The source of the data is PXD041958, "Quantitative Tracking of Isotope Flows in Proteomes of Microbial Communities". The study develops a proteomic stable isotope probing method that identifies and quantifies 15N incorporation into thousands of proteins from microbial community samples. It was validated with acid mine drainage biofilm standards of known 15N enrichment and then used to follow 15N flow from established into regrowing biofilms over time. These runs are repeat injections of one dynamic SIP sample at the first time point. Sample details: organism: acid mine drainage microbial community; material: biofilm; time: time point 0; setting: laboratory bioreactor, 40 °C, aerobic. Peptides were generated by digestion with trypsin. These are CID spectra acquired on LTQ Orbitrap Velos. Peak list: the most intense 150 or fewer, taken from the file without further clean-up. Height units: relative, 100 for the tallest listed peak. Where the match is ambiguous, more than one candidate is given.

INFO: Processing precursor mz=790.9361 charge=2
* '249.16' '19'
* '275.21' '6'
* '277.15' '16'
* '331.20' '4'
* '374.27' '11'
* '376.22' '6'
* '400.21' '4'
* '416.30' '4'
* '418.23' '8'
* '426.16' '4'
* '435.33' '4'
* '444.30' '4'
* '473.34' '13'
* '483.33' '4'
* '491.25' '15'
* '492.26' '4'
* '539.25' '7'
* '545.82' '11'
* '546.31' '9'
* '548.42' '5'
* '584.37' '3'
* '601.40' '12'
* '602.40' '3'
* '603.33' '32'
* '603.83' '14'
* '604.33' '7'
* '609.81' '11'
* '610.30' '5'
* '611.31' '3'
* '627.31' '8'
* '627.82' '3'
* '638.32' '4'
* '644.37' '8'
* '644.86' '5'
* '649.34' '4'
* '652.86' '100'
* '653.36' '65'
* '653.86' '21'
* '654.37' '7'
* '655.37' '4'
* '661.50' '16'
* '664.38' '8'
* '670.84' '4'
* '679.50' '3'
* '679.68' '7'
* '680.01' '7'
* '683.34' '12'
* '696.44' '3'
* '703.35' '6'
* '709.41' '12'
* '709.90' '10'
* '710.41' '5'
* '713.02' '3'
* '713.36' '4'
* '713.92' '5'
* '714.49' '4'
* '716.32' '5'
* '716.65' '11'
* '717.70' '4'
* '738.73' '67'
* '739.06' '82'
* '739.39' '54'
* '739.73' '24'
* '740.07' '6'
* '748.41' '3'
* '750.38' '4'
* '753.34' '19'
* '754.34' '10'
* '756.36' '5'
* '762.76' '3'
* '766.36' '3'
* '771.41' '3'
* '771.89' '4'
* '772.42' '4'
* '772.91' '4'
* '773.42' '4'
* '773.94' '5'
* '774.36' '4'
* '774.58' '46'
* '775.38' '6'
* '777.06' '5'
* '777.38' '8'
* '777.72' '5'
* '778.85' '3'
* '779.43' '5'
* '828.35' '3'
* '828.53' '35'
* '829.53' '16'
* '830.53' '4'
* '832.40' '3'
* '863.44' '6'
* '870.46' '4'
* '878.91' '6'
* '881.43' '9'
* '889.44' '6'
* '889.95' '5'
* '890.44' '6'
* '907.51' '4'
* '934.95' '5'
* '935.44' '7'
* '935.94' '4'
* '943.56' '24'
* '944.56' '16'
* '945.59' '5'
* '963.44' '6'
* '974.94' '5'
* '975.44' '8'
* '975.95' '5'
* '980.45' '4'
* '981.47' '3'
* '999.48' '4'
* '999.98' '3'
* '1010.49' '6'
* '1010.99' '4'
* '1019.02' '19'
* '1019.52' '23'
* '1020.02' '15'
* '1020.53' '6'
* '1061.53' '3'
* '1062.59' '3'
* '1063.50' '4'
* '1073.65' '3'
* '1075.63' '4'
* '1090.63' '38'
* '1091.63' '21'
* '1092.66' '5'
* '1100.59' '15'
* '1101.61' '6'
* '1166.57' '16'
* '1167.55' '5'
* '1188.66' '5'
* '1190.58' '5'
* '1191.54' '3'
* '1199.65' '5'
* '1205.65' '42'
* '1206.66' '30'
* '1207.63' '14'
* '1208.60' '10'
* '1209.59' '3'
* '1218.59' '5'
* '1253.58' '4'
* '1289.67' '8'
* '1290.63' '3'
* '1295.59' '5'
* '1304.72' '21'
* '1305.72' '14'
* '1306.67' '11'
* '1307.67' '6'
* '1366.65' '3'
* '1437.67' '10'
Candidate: YLVDFDNLQVVKK
Match confidence: high, 99%
Mods: none
Molecular formula: C74H117N17O21
Calculated monoisotopic mass: 1579.8610 Da
Explained intensity: 45%
Bonds covered: 11 of 12
Observed mass: 1579.858 Da
Order not shown by the fragments: none
Annotated peaks:
249.16 a2
275.21 y2
277.15 b2
374.27 y3
376.22 b3
473.34 y4
491.25 b4
545.82 y9²⁺
546.31 y9²⁺+i
584.37 y5-NH3
601.40 y5
603.33 y10²⁺
603.83 y10²⁺+i
604.33 y10²⁺+2i
638.32 b5
652.86 y11²⁺
653.36 y11²⁺+i
653.86 y11²⁺+2i
654.37 y11²⁺+3i
709.41 y12²⁺
709.90 y12²⁺+i
710.41 y12²⁺+2i
714.49 y6
753.34 b6
754.34 b6+i
828.53 y7
829.53 y7+i
830.53 y7+2i
943.56 y8
944.56 y8+i
963.44 b8-NH3
1090.63 y9
1091.63 y9+i
1190.58 b10-NH3
1205.65 y10
1206.66 y10+i
1304.72 y11
1305.72 y11+i
1306.67 b11
1307.67 b11+i